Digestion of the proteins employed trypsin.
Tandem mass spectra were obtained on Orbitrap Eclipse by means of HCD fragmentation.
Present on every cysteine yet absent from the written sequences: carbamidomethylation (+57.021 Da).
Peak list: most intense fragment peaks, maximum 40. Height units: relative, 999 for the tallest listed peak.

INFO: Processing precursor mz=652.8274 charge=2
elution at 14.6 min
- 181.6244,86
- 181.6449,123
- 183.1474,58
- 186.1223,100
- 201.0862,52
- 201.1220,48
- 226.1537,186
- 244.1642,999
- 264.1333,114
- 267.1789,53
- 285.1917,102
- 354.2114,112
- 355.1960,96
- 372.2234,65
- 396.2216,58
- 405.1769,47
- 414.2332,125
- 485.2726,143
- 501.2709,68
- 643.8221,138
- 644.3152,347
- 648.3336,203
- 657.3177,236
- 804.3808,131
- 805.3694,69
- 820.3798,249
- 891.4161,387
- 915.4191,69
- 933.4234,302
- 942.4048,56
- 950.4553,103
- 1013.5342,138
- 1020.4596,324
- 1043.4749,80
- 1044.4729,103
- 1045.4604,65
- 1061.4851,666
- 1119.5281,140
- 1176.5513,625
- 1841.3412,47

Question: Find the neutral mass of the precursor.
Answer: Result 1303.640 Da; calc: (m/z − 1.00728) × 2.

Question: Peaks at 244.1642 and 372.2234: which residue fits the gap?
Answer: They sit 128.0592 apart, and that matches glutamine (Q) (residue mass 128.0586).

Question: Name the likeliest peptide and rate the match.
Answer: KGVEAGDFEQPK, 99%

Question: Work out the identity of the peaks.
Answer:
186.1223 b2
201.0862 int EA
226.1537 y2-H2O
244.1642 y2
267.1789 b3-H2O
285.1917 b3
354.2114 y3-H2O
355.1960 y3-NH3
372.2234 y3
396.2216 b4-H2O
405.1769 int FEQ
414.2332 b4
485.2726 b5
501.2709 y4
643.8221 p-H2O²⁺
644.3152 p-NH3²⁺
648.3336 y5
657.3177 b7
804.3808 b8
820.3798 y7
891.4161 y8
915.4191 b9-H2O
933.4234 b9
1020.4596 y9
1043.4749 b10-H2O
1044.4729 b10-H2O+i
1061.4851 b10
1119.5281 y10
1176.5513 y11

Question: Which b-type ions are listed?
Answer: b2, b3, b4, b5, b7, b8, b9 and b10.

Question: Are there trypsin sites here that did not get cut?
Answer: 1, namely after K1.

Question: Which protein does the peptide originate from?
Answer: Histone H1 (HHO1, P53551), residues 96 to 107.

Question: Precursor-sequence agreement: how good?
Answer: m/z (calc) = 652.8277; error = -0.4 ppm.